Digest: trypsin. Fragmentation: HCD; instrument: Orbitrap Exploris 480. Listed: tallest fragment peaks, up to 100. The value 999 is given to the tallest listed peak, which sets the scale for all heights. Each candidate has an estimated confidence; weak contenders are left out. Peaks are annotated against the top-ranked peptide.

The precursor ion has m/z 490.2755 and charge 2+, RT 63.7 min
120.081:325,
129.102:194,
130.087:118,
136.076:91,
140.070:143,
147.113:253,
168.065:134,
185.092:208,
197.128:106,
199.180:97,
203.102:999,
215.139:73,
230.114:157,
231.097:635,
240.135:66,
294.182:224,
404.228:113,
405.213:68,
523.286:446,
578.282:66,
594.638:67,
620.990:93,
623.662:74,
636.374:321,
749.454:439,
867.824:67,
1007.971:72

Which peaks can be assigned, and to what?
{"120.081": "Imm-F", "129.102": "y1-H2O", "130.087": "y1-NH3", "147.113": "y1", "197.128": "int LT-H2O", "203.102": "a2", "215.139": "int LT", "230.114": "int TQ", "231.097": "b2", "294.182": "y2", "404.228": "y3-H2O", "405.213": "y3-NH3", "523.286": "y4", "636.374": "y5", "749.454": "y6"}

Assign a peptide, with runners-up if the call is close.
* TELLTQFK (0.99)

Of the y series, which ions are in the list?
y1, y2, y4, y5 and y6.

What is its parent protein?
Uncharacterized protein LOC113505707 (LOC113505707, A0A7E5WU02), residues 80 to 87.

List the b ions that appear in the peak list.
b2.

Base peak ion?
Peak m/z 203.102 -> a2: the first 2 residues (TE), charge 1+, minus CO.